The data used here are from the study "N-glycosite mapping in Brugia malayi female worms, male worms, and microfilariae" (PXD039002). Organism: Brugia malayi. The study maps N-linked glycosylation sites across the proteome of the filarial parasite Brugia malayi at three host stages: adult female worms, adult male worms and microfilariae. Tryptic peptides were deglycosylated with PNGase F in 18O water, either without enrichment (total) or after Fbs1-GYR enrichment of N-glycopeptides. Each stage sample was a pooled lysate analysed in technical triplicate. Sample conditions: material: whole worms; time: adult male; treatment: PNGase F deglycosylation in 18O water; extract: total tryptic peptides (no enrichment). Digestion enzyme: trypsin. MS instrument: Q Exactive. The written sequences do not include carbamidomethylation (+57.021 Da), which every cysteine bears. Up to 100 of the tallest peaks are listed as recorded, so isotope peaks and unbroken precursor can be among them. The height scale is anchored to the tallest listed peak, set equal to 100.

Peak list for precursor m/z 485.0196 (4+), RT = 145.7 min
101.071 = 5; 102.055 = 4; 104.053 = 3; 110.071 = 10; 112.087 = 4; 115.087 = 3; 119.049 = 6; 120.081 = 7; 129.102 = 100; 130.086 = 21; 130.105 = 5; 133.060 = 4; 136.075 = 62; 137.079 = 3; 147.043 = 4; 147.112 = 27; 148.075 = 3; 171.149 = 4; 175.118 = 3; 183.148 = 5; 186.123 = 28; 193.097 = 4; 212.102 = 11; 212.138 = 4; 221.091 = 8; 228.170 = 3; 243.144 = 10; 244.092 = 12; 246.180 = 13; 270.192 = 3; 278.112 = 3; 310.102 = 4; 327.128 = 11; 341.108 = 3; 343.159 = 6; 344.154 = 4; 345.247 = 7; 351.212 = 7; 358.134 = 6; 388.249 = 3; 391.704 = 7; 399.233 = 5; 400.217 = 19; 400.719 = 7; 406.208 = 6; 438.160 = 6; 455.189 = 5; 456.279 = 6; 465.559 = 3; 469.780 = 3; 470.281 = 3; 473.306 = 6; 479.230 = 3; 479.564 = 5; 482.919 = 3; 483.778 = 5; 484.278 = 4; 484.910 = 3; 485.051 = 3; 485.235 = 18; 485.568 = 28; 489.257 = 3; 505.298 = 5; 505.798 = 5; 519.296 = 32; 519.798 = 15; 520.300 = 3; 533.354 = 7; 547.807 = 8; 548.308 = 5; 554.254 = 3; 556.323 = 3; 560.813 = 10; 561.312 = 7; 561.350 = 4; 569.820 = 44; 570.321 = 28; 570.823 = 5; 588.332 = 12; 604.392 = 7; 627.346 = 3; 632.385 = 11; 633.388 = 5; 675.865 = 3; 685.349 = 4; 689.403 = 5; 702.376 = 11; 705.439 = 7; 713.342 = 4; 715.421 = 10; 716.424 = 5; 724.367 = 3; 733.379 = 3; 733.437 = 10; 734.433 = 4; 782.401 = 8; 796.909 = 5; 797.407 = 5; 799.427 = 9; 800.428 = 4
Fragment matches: 147.112 y1 +K, 246.180 y2 +V, 345.247 y3 +V, 473.306 y4 +Q, 588.332 y5 +D, 702.376 y6 +N, 799.427 y7 +P, 400.217 y7^2, 221.091 b2 +YG, 278.112 b3 +G, 406.208 b4 +K, 519.296 b10^2, 569.820 b11^2 +T, 796.909 b15^2, 129.102 y1-H2O, 130.086 y1-NH3, 228.170 y2-H2O, 456.279 y4-NH3, 685.349 y6-NH3, 782.401 y7-NH3, 391.704 y7-NH3^2, 560.813 b11-H2O^2, 724.367 b14-NH3^2, 193.097 a2, 186.123 internal GK, 212.102 internal PN, 243.144 internal GGK, 244.092 internal DQ, 327.128 internal PND, 343.159 internal DQV, 351.212 internal PPR, 358.134 internal NDQ, 455.189 internal PNDQ, 554.254 internal PNDQV, 561.350 internal PPRPI, 632.385 internal PPRPIA, 101.071 imm Q, 112.087 imm R-NH3, 136.075 imm Y, 130.105 y1-H2O 13C, 137.079 imm Y 13C, 400.719 y7^2 13C, 519.798 b10^2 13C, 520.300 b10^2 13C2, 561.312 b11-H2O^2 13C, 570.321 b11^2 13C, 570.823 b11^2 13C2, 633.388 internal PPRPIA 13C, 797.407 b15^2 13C, 800.428 y7 13C
Top candidate: YGGKPPRPIATPNDQVVK
Est. probability: 99%
Chemical formula: C87H141N25O25 | Backbone bonds with an ion: 11 of 17 | Order not fixed by the main ion series: Y1-G2, P5-A10